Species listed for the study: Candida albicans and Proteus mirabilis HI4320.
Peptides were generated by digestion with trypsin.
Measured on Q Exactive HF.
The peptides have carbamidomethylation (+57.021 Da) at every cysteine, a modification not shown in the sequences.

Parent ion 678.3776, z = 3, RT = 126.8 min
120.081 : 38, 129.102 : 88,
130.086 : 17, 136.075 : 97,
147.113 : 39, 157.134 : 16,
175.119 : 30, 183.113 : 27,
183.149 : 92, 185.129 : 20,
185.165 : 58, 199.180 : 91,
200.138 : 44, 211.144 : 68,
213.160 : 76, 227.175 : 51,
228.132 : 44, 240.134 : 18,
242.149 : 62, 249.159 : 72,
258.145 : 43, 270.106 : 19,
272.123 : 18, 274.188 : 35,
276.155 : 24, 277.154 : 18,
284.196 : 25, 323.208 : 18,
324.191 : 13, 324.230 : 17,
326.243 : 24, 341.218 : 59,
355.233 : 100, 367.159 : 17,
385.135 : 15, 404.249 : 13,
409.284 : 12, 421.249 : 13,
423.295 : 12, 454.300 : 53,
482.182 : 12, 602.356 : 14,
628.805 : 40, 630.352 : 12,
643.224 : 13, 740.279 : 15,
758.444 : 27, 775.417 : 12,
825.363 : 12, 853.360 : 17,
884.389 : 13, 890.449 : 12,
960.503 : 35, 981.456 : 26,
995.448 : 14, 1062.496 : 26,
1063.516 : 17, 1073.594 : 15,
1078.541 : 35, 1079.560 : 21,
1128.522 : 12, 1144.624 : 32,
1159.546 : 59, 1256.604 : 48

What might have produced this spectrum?
* ILQVLPLPPGDDEELKEK | very strong, 99%

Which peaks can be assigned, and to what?
355.233,b3
199.180,a2
129.102,y1-H2O
1159.546,y10
341.218,internal LQV
454.300,b4
227.175,b2
1256.604,y11
258.145,y2-H2O
628.805,y11 2+
147.113,y1
1062.496,y9
276.155,y2
270.106,internal PGD
367.159,internal PPGD
130.086,y1-NH3
324.230,internal LPL
385.135,internal PGDD
404.249,y3
643.224,internal PGDDEE
775.417,y6
890.449,y7
423.295,internal VLPL

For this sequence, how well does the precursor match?
The calculated m/z equals 678.3770; accordingly, the error equals +0.9 ppm.